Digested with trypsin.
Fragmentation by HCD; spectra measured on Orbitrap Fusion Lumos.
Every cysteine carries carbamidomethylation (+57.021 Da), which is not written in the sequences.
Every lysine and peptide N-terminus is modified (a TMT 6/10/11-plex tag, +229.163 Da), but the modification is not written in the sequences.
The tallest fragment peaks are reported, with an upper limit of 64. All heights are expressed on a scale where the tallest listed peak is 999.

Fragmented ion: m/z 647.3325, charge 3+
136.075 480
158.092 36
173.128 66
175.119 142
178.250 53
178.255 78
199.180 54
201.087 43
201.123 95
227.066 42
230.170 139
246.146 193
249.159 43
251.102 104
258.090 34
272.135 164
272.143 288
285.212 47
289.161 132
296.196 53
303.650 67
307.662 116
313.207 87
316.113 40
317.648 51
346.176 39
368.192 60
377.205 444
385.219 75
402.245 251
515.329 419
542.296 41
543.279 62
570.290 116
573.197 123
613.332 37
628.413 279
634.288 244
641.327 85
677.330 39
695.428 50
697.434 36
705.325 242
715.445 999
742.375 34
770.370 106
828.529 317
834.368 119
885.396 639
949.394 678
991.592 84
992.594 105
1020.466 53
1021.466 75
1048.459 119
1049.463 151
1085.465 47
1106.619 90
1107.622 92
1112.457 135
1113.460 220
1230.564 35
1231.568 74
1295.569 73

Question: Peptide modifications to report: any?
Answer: Yes: oxidation on M1.

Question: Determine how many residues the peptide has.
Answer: Number of residues: 14.

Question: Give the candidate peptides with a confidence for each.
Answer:
1. M[Oxidation]PCAEDYLSLILNR: 0.99

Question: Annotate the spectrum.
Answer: 136.08 (immonium Y), 158.09 (y1-NH3), 173.13 (internal LS-CO), 175.12 (y1), 201.09 (internal AE), 201.12 (internal LS), 230.17 (whole tag), 258.09 (internal PC), 272.14 (y2-NH3), 289.16 (y2), 316.11 (internal AED), 377.21 (b1), 385.22 (y3-NH3), 402.25 (y3), 515.33 (y4), 570.29 (b3-CH4SO), 573.20 (internal PCAED), 628.41 (y5), 634.29 (b3), 641.33 (parent-H2O^3+), 677.33 (a4), 697.43 (y6-H2O), 705.33 (b4), 715.45 (y6), 770.37 (b5-CH4SO), 828.53 (y7), 834.37 (b5), 885.40 (b6-CH4SO), 949.39 (b6), 991.59 (y8), 1048.46 (b7-CH4SO), 1049.46 (b7-CH4SO 13C), 1106.62 (y9), 1107.62 (y9 13C), 1112.46 (b7)

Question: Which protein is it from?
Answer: Albumin (ALB, B0JYQ0, Bos taurus), residues 469 to 482.

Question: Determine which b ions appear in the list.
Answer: b1, b3, b4, b5, b6 and b7.

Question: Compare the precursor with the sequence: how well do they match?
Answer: Against the calculated m/z of 647.3321, the error is +0.5 ppm.

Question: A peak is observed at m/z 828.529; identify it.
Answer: m/z 828.529 is y7: the last 7 residues (LSLILNR), charge 1+.